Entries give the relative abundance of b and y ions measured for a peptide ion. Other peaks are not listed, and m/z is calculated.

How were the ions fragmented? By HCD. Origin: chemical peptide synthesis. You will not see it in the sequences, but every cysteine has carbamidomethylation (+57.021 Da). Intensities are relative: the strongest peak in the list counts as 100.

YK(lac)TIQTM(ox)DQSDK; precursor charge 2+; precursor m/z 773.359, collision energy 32
147.113[13] y1
262.140[6] y2
349.172[16] y3
364.187[100] b2
420.674[1] y7²⁺
465.234[50] b3
477.230[20] y4
592.257[18] y5
691.827[3] y11²⁺
706.377[1] b5
739.293[10] y6
840.340[26] y7
968.399[27] y8
1081.483[25] y9
1182.531[67] y10
1382.647[2] y11

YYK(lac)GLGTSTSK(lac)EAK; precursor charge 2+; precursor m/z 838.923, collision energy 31
147.113[34] y1
218.150[10] y2
327.134[20] b2
347.193[10] y3
428.216[4] b7²⁺
462.238[3] y8²⁺
522.256[1] b9²⁺
527.250[52] b3
547.309[14] y4
584.271[22] b4
634.341[18] y5
675.859[30] y12²⁺
697.356[5] b5
735.388[13] y6
822.420[29] y7
923.468[24] y8
980.490[85] y9
1093.573[26] y10
1150.595[100] y11
1350.711[17] y12
1513.774[1] y13

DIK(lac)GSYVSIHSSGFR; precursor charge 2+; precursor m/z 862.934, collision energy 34
175.119[9] y1
229.118[12] b2
322.187[1] y2
379.209[5] y3
429.234[84] b3
445.728[2] y8²⁺
466.241[12] y4
486.256[7] b4
495.262[1] y9²⁺
553.273[30] y5
573.288[4] b5
576.793[2] y10²⁺
620.309[3] y11²⁺
648.820[4] y12²⁺
690.332[54] y6
736.351[2] b6
748.878[17] y13²⁺
803.416[17] y7
805.420[1] y14²⁺
835.420[2] b7
890.448[79] y8
922.452[1] b8
989.516[40] y9
1152.580[29] y10
1172.595[1] b10
1239.612[26] y11
1259.627[1] b11
1296.633[100] y12
1496.749[17] y13

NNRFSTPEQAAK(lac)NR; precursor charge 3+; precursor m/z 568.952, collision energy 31
175.119[100] y1
193.101[3] b3²⁺
280.661[13] y4²⁺
289.162[15] y2
316.180[1] y5²⁺
473.723[6] b8²⁺
489.278[25] y3
493.257[53] y8²⁺
543.781[4] y9²⁺
573.270[4] b10²⁺
619.295[10] b5
631.352[48] y5
720.342[63] b6
759.411[20] y6
817.395[1] b7
888.453[17] y7
946.438[3] b8
985.506[6] y8

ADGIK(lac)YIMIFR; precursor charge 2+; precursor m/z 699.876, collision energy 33
175.119[16] y1
187.071[11] b2
244.093[28] b3
322.187[13] y2
357.177[5] b4
435.271[11] y3
521.791[3] y7²⁺
539.286[2] b9²⁺
557.293[3] b5
566.312[29] y4
679.396[40] y5
720.356[1] b6
842.459[94] y6
1042.575[100] y7
1155.659[2] y8
1212.681[8] y9
1327.708[3] y10

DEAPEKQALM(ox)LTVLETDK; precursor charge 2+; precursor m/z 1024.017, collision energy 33
147.113[28] y1
245.077[68] b2
262.140[43] y2
316.114[41] b3
363.187[93] y3
413.167[9] b4
492.230[100] y4
542.209[9] b5
605.314[85] y5

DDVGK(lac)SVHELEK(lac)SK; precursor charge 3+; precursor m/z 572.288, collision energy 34
147.113[10] y1
231.061[50] b2
234.145[18] y2
330.130[4] b3
434.261[20] y3
471.748[28] y7²⁺
521.282[5] y8²⁺
563.304[12] y4
564.798[18] y9²⁺
664.856[19] y10²⁺
676.388[18] y5
693.367[100] y11²⁺
742.901[24] y12²⁺
800.415[1] y13²⁺
805.430[28] y6
942.489[42] y7
1041.557[10] y8
1128.589[22] y9
1385.727[1] y11

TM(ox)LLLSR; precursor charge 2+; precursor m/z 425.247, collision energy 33
175.119[28] y1
249.090[29] b2
262.151[11] y2
362.174[8] b3
374.723[1] y6²⁺
375.235[28] y3
488.319[51] y4
601.403[100] y5
748.439[3] y6

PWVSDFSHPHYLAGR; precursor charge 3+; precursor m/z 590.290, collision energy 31
175.119[11] y1
232.140[7] y2
284.139[90] b2
303.178[11] y3
358.696[6] y6²⁺
383.208[8] b3
407.222[22] y7²⁺
416.262[11] y4
470.240[3] b4
475.751[7] y8²⁺
478.717[1] b8²⁺
519.267[4] y9²⁺
527.243[2] b9²⁺
579.325[29] y5
585.267[6] b5
592.802[21] y10²⁺
595.773[1] b10²⁺
650.315[11] y11²⁺
677.304[1] b11²⁺
693.831[62] y12²⁺
716.384[14] y6
732.335[2] b6
743.365[64] y13²⁺
797.875[1] b14²⁺
813.437[100] y7
819.367[3] b7
836.405[38] y14²⁺
950.495[10] y8
956.426[1] b8
1037.528[8] y9
1053.479[1] b9
1184.596[2] y10
1299.623[1] y11
1386.655[5] y12